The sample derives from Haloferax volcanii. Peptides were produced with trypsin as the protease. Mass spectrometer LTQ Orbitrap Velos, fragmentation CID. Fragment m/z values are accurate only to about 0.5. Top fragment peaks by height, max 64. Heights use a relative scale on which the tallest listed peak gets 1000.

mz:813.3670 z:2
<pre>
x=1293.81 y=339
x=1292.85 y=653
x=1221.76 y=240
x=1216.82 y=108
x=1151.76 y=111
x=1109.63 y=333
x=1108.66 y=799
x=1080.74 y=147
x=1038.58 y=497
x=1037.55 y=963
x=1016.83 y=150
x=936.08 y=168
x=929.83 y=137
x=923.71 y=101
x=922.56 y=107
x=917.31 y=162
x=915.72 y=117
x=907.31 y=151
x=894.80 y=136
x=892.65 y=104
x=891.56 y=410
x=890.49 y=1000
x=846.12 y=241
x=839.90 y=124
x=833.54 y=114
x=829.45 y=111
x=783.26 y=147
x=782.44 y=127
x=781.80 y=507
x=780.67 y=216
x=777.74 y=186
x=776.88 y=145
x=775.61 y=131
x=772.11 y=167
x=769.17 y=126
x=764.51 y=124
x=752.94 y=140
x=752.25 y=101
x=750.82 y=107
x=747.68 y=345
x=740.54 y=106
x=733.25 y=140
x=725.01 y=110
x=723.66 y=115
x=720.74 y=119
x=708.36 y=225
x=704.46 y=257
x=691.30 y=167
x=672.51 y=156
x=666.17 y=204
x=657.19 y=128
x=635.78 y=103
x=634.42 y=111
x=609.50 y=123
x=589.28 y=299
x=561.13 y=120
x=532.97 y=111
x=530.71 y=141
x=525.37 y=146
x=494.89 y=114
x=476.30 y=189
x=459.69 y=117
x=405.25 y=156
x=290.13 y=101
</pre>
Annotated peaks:
y2	290.13
y3 or b3	405.25
y4	476.30
b5 or y5	589.28
y6	704.46
a6	708.36
y7	833.54
y8	890.49
y8 iso1	891.56
b8	922.56
y9	1037.55
y9 iso1	1038.58
y10	1108.66
y10 iso1	1109.63
y11	1221.76
y12	1292.85
y12 iso1	1293.81
Match: WM[+15.9949]ALAFGEDIADDR
P(correct): 98%
Elemental formula: C71H104N18O24S
Calculated monoisotopic mass: 1624.7192 Da
Share of listed intensity explained: 49%
Protein's organism: Haloferax volcanii
Observed mass: 1624.719 Da
Order not shown by the fragments: W1-M2, D9-I10, A11-D12, D13-R14